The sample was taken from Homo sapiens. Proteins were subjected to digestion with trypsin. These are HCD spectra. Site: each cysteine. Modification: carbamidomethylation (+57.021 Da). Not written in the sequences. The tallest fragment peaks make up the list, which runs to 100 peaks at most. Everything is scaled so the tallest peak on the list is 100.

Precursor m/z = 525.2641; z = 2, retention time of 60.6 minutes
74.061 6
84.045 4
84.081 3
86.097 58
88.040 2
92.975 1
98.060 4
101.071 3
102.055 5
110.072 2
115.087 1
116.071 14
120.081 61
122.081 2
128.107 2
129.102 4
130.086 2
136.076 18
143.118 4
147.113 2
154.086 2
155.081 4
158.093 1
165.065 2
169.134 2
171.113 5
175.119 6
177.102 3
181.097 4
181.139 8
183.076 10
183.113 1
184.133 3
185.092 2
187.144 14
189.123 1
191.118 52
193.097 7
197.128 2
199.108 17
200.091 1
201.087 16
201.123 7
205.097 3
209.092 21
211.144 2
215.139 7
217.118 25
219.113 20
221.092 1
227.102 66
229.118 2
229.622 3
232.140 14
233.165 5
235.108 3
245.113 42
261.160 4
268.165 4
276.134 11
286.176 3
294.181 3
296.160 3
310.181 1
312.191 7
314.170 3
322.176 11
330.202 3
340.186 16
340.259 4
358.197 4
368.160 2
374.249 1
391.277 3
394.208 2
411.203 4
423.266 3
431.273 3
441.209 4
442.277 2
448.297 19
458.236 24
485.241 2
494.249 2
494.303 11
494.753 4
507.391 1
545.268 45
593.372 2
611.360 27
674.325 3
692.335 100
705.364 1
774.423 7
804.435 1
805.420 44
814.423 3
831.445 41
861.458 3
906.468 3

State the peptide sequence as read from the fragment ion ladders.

The 2+ precursor ion, m/z 525.2641, has neutral mass 1048.514 Da.

y ions in order from the C-terminus, measured from water plus a proton (19.018):
y1 175.119: +156.101 = R
y2 232.140: +57.021 = G
y4 458.236: +226.096 = a gap (could be E + P, in either order)
y5 545.268: +87.032 = S
y6 692.335: +147.067 = F
y7 805.420: +113.085 = L/I
y8 906.468: +101.048 = T
Gap between the last y ion and the whole peptide (MH+): 143.05 = T with the terminal +42.01

In the b series, reading runs from the N-terminus and begins at a proton (1.007):
b2 245.113: +244.106 = a gap (could be F + P, or L/I + M, or M(+15.99) + P, in either order)
b3 358.197: +113.084 = L/I

What the steps support is (ac)-TTLFS[226.096]GR; they leave the rest open. L = Leu or Ile.

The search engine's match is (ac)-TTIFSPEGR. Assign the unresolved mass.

PE accounts for the 226.096 gap (calc. 226.095).
Calculated mass 1048.519 Da; observed 1048.514 Da.

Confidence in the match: 0.90
Identified fragments: 74.061 T immonium | 84.045 E-H2O immonium | 86.097 L/I immonium | 102.055 E immonium | 116.071 a1 | 120.081 F immonium | 158.093 y1-NH3 | 175.119 y1 | 185.092 int. SP | 187.144 int. TI-CO | 197.128 int. TI-H2O | 215.139 int. TI | 217.118 a2 | 227.102 b2-H2O | 229.622 y4 2+ | 232.140 y2 | 233.165 int. IF-CO | 235.108 int. FS | 245.113 b2 | 261.160 int. IF | 330.202 a3 | 340.186 b3-H2O | 358.197 b3 | 394.208 y7-H2O 2+ | 441.209 y4-NH3 | 458.236 y4 | 545.268 y5 | 674.325 y6-H2O | 692.335 y6 | 805.420 y7 | 906.468 y8